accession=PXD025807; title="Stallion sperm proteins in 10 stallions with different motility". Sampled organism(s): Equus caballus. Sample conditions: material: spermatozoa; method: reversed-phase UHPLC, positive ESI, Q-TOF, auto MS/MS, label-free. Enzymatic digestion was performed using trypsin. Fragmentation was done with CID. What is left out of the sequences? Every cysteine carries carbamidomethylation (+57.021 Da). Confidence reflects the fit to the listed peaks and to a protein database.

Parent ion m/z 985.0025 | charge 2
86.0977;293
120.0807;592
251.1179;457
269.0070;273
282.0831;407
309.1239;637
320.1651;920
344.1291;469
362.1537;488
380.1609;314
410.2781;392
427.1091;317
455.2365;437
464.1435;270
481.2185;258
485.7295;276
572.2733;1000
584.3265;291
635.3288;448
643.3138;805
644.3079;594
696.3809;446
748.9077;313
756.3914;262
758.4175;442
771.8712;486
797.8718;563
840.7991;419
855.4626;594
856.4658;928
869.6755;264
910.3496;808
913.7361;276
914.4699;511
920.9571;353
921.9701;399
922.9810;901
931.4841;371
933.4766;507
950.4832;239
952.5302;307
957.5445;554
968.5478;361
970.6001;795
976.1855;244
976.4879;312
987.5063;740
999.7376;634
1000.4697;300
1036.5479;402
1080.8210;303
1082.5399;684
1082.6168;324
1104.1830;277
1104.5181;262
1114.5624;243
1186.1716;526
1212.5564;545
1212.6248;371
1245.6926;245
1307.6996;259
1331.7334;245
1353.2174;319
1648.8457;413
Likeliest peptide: none found